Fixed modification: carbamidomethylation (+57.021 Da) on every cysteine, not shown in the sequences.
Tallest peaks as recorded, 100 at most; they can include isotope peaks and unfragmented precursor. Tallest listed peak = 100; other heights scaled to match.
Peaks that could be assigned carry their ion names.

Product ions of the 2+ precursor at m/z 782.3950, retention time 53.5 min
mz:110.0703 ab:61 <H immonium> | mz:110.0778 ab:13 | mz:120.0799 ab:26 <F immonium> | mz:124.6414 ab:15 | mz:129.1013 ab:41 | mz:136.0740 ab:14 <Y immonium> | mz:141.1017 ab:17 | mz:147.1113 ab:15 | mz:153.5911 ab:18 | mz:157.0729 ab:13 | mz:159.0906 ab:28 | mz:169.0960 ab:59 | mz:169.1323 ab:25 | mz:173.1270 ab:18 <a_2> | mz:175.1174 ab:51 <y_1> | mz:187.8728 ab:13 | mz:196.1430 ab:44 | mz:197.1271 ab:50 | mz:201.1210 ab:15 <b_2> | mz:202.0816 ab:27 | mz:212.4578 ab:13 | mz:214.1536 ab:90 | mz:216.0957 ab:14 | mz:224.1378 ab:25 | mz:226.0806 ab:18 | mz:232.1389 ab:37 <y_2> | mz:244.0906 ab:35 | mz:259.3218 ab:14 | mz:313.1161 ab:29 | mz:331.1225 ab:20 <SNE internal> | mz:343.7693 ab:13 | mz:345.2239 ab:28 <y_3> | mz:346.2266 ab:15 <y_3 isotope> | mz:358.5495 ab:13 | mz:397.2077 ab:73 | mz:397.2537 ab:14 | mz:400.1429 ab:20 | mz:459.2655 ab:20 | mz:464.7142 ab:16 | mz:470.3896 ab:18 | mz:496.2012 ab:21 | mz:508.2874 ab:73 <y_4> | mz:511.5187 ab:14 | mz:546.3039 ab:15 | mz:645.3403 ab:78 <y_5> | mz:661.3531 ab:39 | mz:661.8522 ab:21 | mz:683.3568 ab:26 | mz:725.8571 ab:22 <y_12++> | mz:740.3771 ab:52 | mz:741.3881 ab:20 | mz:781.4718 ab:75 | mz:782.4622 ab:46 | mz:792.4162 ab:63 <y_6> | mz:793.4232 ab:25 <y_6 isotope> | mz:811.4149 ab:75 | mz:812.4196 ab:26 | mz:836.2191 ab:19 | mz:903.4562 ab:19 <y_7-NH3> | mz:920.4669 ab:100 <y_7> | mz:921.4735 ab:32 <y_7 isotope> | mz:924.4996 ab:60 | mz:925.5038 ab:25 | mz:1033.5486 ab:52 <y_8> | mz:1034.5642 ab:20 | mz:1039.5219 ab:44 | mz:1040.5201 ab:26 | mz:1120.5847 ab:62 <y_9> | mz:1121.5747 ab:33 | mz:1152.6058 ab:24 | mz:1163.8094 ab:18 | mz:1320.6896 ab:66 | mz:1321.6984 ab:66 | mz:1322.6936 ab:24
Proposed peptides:
  LSNESIQFHYLGR (confidence 0.99)
Modifications: none
Formula: C70H106N20O21
Error: -5.6 ppm
Share of listed intensity explained: 33%
Backbone bonds with an ion: 11 of 12
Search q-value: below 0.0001
Protein: Putative SAM-dependent methyltransferase (NITMOv2_3497, A0A0K2GGA7)
Location: 81-93
Protein's organism: Nitrospira moscoviensis
Neutral mass: 1562.775 Da
Order taken from the database: N3-E4

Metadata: The sample was prepared from Nitrospira moscoviensis. The sample: run type: fraction series; strain: M-1; genome: NZ_CP011801.1; material: cells; medium: NOB mineral salts medium with nitrite; setting: membrane bioreactor, steady state; extract: soluble protein fraction, high pH reversed-phase fractionated; fraction: high pH fraction 6. Digested with trypsin. The spectra were recorded on Q Exactive.